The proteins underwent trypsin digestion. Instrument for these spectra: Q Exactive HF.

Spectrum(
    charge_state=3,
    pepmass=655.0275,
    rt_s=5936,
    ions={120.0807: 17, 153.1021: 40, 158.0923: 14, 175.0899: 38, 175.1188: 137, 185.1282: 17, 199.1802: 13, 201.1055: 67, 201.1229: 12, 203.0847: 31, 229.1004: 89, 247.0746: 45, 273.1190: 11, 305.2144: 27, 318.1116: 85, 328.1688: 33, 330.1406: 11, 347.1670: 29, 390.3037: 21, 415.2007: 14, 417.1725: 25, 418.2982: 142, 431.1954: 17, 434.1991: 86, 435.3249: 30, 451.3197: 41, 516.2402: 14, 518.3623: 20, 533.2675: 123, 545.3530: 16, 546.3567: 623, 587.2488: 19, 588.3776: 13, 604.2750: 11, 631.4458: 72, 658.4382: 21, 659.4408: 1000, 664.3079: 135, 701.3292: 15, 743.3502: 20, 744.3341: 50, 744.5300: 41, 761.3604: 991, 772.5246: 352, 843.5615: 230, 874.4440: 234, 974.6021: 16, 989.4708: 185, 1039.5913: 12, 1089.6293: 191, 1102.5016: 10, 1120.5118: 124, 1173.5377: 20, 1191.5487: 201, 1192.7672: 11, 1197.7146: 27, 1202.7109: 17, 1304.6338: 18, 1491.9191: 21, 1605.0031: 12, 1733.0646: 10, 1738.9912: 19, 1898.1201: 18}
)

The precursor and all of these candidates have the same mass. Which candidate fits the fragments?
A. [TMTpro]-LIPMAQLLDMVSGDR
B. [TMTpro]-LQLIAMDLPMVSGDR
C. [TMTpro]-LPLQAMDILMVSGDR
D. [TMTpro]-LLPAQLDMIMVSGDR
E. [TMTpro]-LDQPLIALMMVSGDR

Choose B, [TMTpro]-LQLIAMDLPMVSGDR. How many b and y ions match? 6 for A, 19 for B, 6 for C, 6 for D and 6 for E.

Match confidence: 0.99
Peak annotations: y1 175.1188 | y3 347.1670 | y4 434.1991 | y5 533.2675 | y6 664.3079 | y7 761.3604 | y8 874.4440 | y9 989.4708 | y10 1120.5118 | y11 1191.5487 | y12 1304.6338 | b1 418.2982 | b2 546.3567 | b3 659.4408 | b4 772.5246 | b5 843.5615 | b6 974.6021 | b7 1089.6293 | b8 1202.7109 | y1-NH3 158.0923 | y2-NH3 273.1190 | y3-NH3 330.1406 | y4-NH3 417.1725 | y5-NH3 516.2402 | y7-H2O 743.3502 | y7-NH3 744.3341 | y10-H2O 1102.5016 | y11-H2O 1173.5377 | a1 390.3037 | a2 518.3623 | a3 631.4458 | a4 744.5300 | int(AM-CO) 175.0899 | int(IA) 185.1282 | int(PM-CO) 201.1055 | int(AM) 203.0847 | int(PM) 229.1004 | int(MD) 247.0746 | int(AMD) 318.1116 | int(PMV) 328.1688 | int(PMVS) 415.2007 | int(IAMD) 431.1954 | int(PMVSGD) 587.2488 | tag ion 305.2144